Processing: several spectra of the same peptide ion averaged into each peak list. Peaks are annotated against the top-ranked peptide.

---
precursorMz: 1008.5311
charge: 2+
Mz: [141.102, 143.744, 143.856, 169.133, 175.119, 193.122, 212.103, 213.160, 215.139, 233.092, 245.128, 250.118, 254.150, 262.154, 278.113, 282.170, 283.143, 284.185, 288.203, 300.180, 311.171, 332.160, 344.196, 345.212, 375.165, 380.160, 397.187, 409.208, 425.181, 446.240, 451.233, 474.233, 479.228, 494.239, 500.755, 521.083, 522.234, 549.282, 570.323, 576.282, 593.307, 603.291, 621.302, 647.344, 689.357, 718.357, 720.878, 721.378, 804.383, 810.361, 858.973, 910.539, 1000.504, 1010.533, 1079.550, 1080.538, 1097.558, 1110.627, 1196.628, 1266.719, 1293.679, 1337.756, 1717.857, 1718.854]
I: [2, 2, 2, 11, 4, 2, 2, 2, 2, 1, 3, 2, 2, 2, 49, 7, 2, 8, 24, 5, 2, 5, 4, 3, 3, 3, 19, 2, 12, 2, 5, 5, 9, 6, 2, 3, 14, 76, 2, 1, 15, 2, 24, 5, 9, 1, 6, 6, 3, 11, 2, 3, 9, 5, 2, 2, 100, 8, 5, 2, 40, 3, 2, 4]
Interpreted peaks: 175.119 [y1 +R], 288.203 [y2 +I], 689.357 [y6], 804.383 [y7 +D], 1000.504 [y9 +PV], 500.755 [y9^2], 1097.558 [y10 +P], 549.282 [y10^2], 1196.628 [y11 +V], 1293.679 [y12 +P], 647.344 [y12^2], 720.878 [y13^2 +F], 1717.857 [y16 +GGY], 1079.550 [y10-18], 1080.538 [y10-17], 245.128 [internal FP], 278.113 [internal GGY], 344.196 [internal FPV], 409.208 [internal PPVD], 425.181 [internal GGYF], 721.378 [y13^2 isotope], 1718.854 [y16 isotope]
Suggested sequence: AVKGGYFPVPPVDSAQDIR, almost certain, 99%
Molecular formula: C92H142N24O27 | Calculated monoisotopic mass: 2015.0476 Da | Share of listed intensity explained: 63% | Backbone bonds with an ion: 10 of 18 | Protein match: Glutamine synthetase (glnA, P0A9C5) | Position in protein: 175-193 | Taxon: Escherichia coli | Residues whose order the peaks leave open: A1-K3, G4-Y6, P11-V12, S14-D17

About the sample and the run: Species sampled: Escherichia coli. These are HCD spectra.